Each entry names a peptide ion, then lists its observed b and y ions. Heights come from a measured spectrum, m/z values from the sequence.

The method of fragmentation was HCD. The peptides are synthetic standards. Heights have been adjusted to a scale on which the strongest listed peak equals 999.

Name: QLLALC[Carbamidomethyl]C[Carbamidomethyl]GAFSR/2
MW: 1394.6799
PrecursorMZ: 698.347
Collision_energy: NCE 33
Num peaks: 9
175.119 999 y1
242.150 171 b2
262.151 514 y2
355.234 31 b3
409.219 899 y3
426.271 38 b4
521.234 46 y9++
699.386 60 b6
859.416 80 b7

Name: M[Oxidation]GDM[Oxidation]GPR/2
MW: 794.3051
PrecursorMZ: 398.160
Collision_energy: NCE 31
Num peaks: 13
175.119 211 y1
205.064 285 b2
238.618 105 y4++
272.172 456 y2
296.131 142 y5++
320.091 198 b3
324.642 390 y6++
329.193 975 y3
467.126 41 b4
476.229 792 y4
524.148 17 b5
591.255 477 y5
648.277 999 y6

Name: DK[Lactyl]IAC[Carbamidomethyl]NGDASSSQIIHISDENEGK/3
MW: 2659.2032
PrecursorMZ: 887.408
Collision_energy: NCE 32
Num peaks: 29
147.113 142 y1
204.134 118 y2
316.150 999 b2
333.177 31 y3
387.676 22 b6++
429.234 382 b3
446.206 141 y8++
447.220 11 y4
500.271 58 b4
514.736 93 y9++
552.735 42 b10++
576.262 29 y5
691.289 101 y6
778.321 124 y7
778.881 72 y14++
822.397 226 y15++
857.916 211 y16++
891.405 85 y8
943.940 27 y18++
946.393 89 b8
1000.961 9 y19++
1028.464 81 y9
1141.548 99 y10
1254.632 36 y11
1382.691 14 y12
1469.723 30 y13
1643.787 102 y15
1714.824 12 y16
1886.873 52 y18

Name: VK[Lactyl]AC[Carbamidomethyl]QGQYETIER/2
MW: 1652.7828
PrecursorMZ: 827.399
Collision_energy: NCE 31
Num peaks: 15
175.119 459 y1
300.192 999 b2
304.162 144 y2
371.229 557 b3
417.246 83 y3
518.293 177 y4
562.273 20 y9++
568.756 10 b9++
647.336 152 y5
716.340 44 b6
810.399 294 y6
938.458 87 y7
995.479 639 y8
1123.538 348 y9
1354.606 39 y11

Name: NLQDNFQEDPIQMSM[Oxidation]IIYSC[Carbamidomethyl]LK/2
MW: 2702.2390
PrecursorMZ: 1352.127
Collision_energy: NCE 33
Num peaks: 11
147.113 353 y1
228.134 945 b2
260.197 516 y2
356.193 999 b3
471.220 656 b4
585.263 564 b5
732.331 810 b6
860.390 133 b7
989.432 99 b8
1104.459 191 b9
1314.596 74 b11

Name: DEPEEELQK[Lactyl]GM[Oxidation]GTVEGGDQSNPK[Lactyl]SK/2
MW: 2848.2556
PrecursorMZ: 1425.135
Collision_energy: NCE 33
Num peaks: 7
147.113 450 y1
245.077 399 b2
342.130 448 b3
471.172 508 b4
600.215 580 b5
729.257 999 b6
842.341 293 b7

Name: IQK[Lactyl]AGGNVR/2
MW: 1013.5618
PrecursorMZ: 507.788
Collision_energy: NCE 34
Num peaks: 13
175.119 113 y1
242.150 174 b2
274.187 16 y2
371.198 29 b7++
387.217 37 y7++
388.230 12 y3
442.266 78 b3
445.252 33 y4
451.246 40 y8++
502.273 438 y5
573.310 803 y6
773.426 999 y7
901.485 95 y8

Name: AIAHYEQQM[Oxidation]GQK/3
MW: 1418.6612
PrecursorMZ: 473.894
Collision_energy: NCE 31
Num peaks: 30
147.113 528 y1
185.128 816 b2
197.116 22 b4++
240.118 156 y4++
256.166 21 b3
275.171 54 y2
278.648 5 b5++
304.147 28 y5++
332.193 605 y3
343.169 41 b6++
393.224 191 b4
407.198 210 b7++
471.227 53 b8++
479.228 528 y4
514.229 50 y8++
544.745 17 b9++
556.288 175 b5
573.256 44 b10++
582.759 402 y9++
607.287 230 y5
618.277 999 y10++
637.285 30 b11++
674.819 229 y11++
685.330 413 b6
735.345 110 y6
813.389 212 b7
864.388 205 y7
941.448 70 b8
1027.451 590 y8
1164.510 11 y9